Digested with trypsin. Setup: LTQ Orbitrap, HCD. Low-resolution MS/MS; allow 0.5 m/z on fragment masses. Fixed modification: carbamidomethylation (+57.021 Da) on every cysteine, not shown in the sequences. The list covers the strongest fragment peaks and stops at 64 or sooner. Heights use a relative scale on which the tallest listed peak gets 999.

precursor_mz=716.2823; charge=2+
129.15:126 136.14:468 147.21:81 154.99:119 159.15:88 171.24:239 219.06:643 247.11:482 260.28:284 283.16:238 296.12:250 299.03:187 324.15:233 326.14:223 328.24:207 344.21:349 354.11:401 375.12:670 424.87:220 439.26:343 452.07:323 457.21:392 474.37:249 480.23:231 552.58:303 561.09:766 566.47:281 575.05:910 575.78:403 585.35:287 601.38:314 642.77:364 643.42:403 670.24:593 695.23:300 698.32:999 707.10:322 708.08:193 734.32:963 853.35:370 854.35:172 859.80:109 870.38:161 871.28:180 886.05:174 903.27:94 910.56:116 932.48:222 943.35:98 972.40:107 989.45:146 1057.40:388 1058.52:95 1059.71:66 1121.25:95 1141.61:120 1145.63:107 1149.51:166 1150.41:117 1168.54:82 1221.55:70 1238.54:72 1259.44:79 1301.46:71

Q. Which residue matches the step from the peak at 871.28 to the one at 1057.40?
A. Gap: 186.12 | Match: tryptophan (W) | Residue mass: 186.08

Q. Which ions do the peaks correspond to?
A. 698.32 = b5, 734.32 = y6, 561.09 = b4, 375.12 = b3, 219.06 = a2, 247.11 = b2, 136.14 = imm Y, 1057.40 = y8, 707.10 = precursor-H2O^2, 283.16 = y2, 932.48 = b7, 871.28 = y7, 1149.51 = b9, 989.45 = b8, 1150.41 = b9 iso1, 972.40 = b8-NH3, 1058.52 = y8 iso1, 159.15 = imm W, 1168.54 = y9-NH3

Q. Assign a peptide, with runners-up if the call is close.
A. DMQWHPHGCYT
Reliability: 99%

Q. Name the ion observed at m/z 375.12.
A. You are looking at b3 at m/z 375.12, which corresponds to the first 3 residues (DMQ), charge 1+.